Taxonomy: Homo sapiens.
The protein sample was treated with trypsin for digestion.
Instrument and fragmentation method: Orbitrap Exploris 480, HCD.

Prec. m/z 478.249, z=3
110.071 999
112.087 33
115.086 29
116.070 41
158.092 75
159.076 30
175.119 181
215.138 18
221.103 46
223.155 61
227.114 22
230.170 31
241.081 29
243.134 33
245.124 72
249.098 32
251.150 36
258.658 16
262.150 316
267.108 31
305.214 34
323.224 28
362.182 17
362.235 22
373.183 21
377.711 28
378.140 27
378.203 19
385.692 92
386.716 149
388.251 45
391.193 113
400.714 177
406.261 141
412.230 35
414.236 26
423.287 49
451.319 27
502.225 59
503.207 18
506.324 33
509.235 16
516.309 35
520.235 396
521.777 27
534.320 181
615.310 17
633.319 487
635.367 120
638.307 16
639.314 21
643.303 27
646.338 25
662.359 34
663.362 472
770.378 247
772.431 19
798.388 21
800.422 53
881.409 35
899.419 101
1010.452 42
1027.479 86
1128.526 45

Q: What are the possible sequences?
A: (+304.21)-TQEHIEESR
Match probability: 99%
Other contenders: n/a

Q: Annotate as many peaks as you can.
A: 110.071 = immonium H | 633.319 = y5 | 663.362 = b3 | 520.235 = y4 | 262.150 = y2 | 770.378 = y6 | 534.320 = b2 | 175.119 = y1 | 400.714 = b4++ | 406.261 = b1 | 635.367 = a3 | 391.193 = y3 | 899.419 = y7 | 385.692 = y6++ | 1027.479 = y8 | 158.092 = y1-NH3 | 245.124 = y2-NH3 | 223.155 = internal-HI-CO | 502.225 = y4-H2O | 800.422 = b4 | 1010.452 = y8-NH3 | 251.150 = internal-HI | 881.409 = y7-H2O | 516.309 = b2-H2O | 305.214 = intact tag | 506.324 = a2 | 112.087 = immonium R-NH3 | 243.134 = internal-IE | 249.098 = internal-EH-H2O | 267.108 = internal-EH | 521.777 = b6++ | 646.338 = b3-NH3 | 373.183 = y3-H2O | 772.431 = a4 | 215.138 = internal-IE-CO | 503.207 = y4-NH3 | 615.310 = y5-H2O | 509.235 = internal-EHIE

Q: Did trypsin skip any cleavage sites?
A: None present.

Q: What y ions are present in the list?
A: y1, y2, y3, y4, y5, y6, y7 and y8.

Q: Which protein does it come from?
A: Prolyl endopeptidase FAP (FAP, Q12884), residues 335 to 343.